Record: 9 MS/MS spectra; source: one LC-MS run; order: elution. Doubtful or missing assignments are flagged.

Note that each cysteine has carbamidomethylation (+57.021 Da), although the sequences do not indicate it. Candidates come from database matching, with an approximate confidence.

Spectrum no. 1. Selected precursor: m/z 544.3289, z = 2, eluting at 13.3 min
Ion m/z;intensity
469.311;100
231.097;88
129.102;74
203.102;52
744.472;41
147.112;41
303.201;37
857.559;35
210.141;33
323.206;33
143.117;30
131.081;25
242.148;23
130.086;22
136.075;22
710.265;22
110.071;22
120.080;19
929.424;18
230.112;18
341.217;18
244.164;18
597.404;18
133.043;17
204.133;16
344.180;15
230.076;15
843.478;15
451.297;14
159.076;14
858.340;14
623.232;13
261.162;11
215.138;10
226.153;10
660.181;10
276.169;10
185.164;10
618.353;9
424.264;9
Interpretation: TEIFKPPKK
P(correct): 0.95
Cleavages seen: 5 of 8
Ions assigned:
y1: 147.11
y4: 469.31
y5: 597.40
y6: 744.47
y7: 857.56
b2: 231.10
b3: 344.18
y1-H2O: 129.10
y1-NH3: 130.09
a2: 203.10
int(KP): 226.15
int(FK): 276.17
int(KPP): 323.21
immonium F: 120.08

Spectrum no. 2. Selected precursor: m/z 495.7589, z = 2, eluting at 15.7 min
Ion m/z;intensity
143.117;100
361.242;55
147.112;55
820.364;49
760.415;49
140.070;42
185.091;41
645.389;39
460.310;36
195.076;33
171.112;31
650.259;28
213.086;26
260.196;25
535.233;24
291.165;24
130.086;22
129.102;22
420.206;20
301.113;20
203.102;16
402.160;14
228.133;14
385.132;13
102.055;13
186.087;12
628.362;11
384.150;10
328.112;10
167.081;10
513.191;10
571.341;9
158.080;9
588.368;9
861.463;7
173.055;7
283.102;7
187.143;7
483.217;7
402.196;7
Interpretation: ETDGQVTLK
P(correct): 0.99
Cleavages seen: 8 of 8
Ions assigned:
y1: 147.11
y2: 260.20
y3: 361.24
y4: 460.31
y5: 588.37
y6: 645.39
y7: 760.42
y8: 861.46
y1-H2O: 129.10
y1-NH3: 130.09
y5-NH3: 571.34
y6-NH3: 628.36
b2-H2O: 213.09
b3-H2O: 328.11
b4-H2O: 385.13
b5-H2O: 513.19
a1: 102.06
a2: 203.10
int(DG): 173.06
int(GQ): 186.09
int(QV): 228.13
int(DGQ): 301.11
int(TDGQ): 402.16

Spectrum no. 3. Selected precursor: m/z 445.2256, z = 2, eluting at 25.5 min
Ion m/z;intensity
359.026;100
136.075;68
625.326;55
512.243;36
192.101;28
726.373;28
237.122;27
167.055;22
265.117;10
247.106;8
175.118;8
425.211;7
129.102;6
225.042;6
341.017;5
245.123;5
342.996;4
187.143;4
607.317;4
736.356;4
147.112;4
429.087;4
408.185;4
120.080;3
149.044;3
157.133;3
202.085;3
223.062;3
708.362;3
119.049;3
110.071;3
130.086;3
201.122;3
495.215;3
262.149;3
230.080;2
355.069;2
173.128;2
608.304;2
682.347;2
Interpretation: TYTYVSR
P(correct): 0.30
Alternative assignments: none of these [0.70]
Ions assigned:
y1: 175.12
y2: 262.15
y5: 625.33
b2: 265.12
y2-NH3: 245.12
y5-H2O: 607.32
y5-NH3: 608.30
b2-H2O: 247.11
a2: 237.12
immonium Y: 136.08

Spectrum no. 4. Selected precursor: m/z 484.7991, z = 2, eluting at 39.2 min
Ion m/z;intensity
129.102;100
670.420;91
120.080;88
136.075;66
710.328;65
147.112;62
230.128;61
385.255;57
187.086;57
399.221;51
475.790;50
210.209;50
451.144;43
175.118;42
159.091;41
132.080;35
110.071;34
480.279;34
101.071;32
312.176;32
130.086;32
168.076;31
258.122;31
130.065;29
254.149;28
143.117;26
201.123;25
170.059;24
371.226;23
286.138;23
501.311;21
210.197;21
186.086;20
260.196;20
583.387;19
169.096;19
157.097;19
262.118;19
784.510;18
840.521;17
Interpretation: QGISVVPLR
P(correct): 0.95
Cleavages seen: 6 of 8
Ions assigned:
y1: 175.12
y3: 385.26
y5: 583.39
y6: 670.42
y8: 840.52
b2: 186.09
b2-H2O: 168.08
a1: 101.07
parent-H2O²⁺: 475.79

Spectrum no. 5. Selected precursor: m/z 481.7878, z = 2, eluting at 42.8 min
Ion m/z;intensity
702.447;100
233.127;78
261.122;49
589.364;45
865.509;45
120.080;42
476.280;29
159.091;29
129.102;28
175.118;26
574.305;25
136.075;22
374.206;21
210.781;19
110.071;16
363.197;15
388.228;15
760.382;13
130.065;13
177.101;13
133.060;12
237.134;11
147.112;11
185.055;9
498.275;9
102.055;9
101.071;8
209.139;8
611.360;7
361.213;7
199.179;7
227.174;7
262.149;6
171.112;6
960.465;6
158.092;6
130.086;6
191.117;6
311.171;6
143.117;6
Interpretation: M(ox)LLLKNSK
P(correct): 0.65
Alternative assignments: none of these [0.35]
Ions assigned:
y1: 147.11
y4: 476.28
y5: 589.36
y6: 702.45
b2: 261.12
b3: 374.21
y1-H2O: 129.10
y1-NH3: 130.09
a2: 233.13
int(LL-CO): 199.18
int(LL): 227.17

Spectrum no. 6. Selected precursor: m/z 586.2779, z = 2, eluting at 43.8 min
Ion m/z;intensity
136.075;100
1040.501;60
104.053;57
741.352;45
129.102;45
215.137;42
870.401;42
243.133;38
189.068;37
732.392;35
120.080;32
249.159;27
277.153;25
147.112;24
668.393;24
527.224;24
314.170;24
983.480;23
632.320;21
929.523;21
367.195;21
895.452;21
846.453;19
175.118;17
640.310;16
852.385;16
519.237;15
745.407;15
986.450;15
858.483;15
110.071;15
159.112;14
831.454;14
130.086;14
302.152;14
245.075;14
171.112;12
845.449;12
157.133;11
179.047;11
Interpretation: no reliable match

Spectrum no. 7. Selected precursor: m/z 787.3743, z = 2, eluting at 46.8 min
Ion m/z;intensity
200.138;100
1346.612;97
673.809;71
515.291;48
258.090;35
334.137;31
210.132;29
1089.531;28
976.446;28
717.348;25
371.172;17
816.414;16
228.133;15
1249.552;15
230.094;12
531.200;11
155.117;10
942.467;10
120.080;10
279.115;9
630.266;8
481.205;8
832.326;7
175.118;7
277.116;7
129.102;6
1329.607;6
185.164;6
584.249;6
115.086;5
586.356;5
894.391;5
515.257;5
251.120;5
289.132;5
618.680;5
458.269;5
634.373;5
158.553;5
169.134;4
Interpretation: no reliable match

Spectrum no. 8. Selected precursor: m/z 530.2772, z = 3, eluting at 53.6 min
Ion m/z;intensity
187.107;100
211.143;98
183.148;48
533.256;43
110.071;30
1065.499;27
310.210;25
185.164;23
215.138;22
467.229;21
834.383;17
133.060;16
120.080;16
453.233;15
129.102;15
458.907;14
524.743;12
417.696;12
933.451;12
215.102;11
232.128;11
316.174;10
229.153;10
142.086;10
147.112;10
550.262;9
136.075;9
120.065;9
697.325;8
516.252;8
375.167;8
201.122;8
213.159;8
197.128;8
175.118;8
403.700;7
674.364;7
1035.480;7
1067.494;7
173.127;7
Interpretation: unassigned

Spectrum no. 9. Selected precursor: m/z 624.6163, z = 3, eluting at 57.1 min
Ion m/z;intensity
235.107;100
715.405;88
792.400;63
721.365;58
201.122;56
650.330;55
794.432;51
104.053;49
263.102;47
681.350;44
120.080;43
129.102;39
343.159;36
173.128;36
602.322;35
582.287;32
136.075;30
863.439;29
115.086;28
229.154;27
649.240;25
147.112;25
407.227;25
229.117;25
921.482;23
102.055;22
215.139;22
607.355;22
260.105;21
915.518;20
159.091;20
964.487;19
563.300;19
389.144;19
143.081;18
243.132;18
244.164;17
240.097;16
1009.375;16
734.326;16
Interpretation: not identified

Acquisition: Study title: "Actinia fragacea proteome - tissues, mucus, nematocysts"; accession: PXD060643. Source organism: Actinia fragacea. Recorded for this sample: extract: SDT buffer protein extract, trypsin digest. The proteins had been digested by trypsin. The instrument was Q Exactive HF.